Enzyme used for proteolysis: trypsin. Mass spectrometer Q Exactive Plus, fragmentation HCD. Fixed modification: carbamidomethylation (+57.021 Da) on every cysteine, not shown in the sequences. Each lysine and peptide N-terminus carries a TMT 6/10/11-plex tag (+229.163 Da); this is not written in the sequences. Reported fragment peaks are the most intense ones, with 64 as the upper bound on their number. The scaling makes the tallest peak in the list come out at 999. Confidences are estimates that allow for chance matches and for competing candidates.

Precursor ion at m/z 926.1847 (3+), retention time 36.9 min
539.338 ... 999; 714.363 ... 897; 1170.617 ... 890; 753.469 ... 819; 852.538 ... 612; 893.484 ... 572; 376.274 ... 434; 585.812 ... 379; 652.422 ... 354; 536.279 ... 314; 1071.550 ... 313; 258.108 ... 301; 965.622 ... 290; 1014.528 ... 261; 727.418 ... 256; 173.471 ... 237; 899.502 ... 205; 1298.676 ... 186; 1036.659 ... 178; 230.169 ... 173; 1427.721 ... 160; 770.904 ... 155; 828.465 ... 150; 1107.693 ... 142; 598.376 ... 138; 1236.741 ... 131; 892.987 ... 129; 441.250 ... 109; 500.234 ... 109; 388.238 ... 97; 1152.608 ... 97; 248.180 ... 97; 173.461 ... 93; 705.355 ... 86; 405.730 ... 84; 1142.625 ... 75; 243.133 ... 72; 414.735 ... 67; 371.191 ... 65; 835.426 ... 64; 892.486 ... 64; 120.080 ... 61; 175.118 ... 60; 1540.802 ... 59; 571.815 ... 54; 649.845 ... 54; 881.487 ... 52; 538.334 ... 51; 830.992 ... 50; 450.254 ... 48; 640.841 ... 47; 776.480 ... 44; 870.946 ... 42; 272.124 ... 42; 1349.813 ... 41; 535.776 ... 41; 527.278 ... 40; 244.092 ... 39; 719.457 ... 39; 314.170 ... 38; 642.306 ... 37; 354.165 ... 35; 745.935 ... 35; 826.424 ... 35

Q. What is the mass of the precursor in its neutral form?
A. Computed: 2775.532 Da. Method: (m/z − 1.00728) × 3.

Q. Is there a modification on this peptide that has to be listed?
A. No reportable modification.

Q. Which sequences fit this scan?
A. SAPIETADGVQEIEAALVTLYK (very strong, 99%)

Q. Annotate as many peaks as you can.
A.
539.338: y2
1170.617: b10
753.469: y4
852.538: y5
376.274: y1
652.422: y3
1071.550: b9
258.108: internal-QE
965.622: y6
1014.528: b8
727.418: b5
899.502: b7
1298.676: b11
1036.659: y7
230.169: intact tag
1427.721: b12
828.465: b6
1107.693: y8
598.376: b4
1236.741: y9
500.234: internal-QEIE
388.238: b2
1152.608: b10-H2O
1142.625: a10
243.133: internal-IE
371.191: internal-QEI
1540.802: b13
881.487: b7-H2O
272.124: internal-DGV
1349.813: y10
244.092: internal-ADG
314.170: internal-IEA

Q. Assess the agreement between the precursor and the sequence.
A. Against the calculated m/z of 926.1843, the error is +0.4 ppm.